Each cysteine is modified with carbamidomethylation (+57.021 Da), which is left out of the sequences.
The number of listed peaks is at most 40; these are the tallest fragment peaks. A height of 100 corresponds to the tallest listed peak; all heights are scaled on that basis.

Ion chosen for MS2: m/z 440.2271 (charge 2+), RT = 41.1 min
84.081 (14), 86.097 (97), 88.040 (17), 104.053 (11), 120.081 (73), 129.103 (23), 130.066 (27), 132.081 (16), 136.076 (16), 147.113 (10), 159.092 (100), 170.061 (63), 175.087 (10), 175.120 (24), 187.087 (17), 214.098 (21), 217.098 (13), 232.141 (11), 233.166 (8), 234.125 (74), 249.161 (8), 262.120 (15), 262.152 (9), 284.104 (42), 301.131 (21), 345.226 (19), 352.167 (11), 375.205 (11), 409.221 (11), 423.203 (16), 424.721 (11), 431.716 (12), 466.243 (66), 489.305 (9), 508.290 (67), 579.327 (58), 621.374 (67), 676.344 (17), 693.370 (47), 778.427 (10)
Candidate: WNLGFSR - almost certain
Mods: none | Elemental formula: C41H58N12O10 | Bonds covered: 6 of 6 | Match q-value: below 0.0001 | Precursor neutral mass: 878.440 Da | Residues the ladder does not order: none
What each peak is:
mz,ion
175.120,y1
262.152,y2
409.221,y3
466.243,y4
579.327,y5
693.370,y6
301.131,b2
676.344,y6-NH3
284.104,b2-NH3
431.716,precursor-NH3++
86.097,immonium L/I
120.081,immonium F
159.092,immonium W

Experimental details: Proteomic stable isotope probing was used to identify active members of mouse cecal microbiota that assimilate carbon from glucose. Cecal microbiota were incubated anaerobically in deoxygenated M9 medium with 100% U-13C glucose, and proteins were analysed by metaproteomics to measure 13C incorporation. Recorded for this sample: organism: mouse cecal microbiota; treatment: 100% U-13C glucose labelling; medium: deoxygenated M9 medium with 0.3 g/L sodium thioglycolate; setting: anaerobic incubation. Proteolysis was carried out with trypsin. Fragmentation by HCD; spectra measured on Orbitrap Fusion Lumos.